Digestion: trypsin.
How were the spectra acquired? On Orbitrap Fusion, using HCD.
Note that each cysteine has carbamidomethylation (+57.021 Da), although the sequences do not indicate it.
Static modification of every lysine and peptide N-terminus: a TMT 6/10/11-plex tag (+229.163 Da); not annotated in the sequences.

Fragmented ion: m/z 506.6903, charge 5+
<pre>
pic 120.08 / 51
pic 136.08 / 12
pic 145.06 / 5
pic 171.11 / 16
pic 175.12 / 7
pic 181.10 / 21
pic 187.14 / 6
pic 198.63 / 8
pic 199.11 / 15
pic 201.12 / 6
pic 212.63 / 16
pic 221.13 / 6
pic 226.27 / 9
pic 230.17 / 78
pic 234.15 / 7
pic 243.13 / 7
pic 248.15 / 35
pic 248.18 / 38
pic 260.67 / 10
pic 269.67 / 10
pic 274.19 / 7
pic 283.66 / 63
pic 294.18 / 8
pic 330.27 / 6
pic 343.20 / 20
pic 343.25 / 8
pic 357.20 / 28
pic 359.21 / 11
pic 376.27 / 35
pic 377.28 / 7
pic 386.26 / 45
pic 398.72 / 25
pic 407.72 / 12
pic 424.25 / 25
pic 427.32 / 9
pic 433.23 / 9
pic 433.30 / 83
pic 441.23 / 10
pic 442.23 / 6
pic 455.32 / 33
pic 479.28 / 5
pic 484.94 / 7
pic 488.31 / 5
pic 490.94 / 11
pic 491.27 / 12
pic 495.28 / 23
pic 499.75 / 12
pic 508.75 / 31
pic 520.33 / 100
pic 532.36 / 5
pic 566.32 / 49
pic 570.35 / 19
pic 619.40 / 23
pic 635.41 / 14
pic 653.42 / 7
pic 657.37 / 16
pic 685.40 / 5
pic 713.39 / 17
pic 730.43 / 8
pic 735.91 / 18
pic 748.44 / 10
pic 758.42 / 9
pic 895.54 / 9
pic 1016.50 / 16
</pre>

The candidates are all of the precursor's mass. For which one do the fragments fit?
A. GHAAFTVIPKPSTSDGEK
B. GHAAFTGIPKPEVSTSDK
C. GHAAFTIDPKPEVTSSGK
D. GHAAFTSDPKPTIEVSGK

D fits best. b and y ions matched in the spectrum: 11 for A, 10 for B, 13 for C and 19 for D.

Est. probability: 99%
What each peak is: 520.33 = y3; 433.30 = y2; 230.17 = intact tag; 283.66 = b4²⁺; 120.08 = imm F; 566.32 = b4; 376.27 = y1; 248.15 = b3²⁺; 455.32 = internal PK; 508.75 = b8²⁺; 357.20 = b5²⁺; 424.25 = b2; 398.72 = b6-H2O²⁺; 495.28 = b3; 619.40 = y4; 181.10 = internal PT-H2O; 570.35 = internal DPK; 735.91 = b10²⁺; 713.39 = b5; 212.63 = b2²⁺; 657.37 = internal SDPK; 171.11 = internal PT-CO; 1016.50 = b8; 199.11 = internal PT; 407.72 = b6²⁺; 499.75 = b8-H2O²⁺; 491.27 = b10³⁺ isotope; 490.94 = b10³⁺; 441.23 = internal PTIE; 748.44 = y5; 260.67 = y3²⁺; 895.54 = internal PKPTIE; 427.32 = internal PK-CO; 730.43 = y5-H2O; 243.13 = internal IE; 442.23 = b7-H2O²⁺; 145.06 = internal SG; 685.40 = a5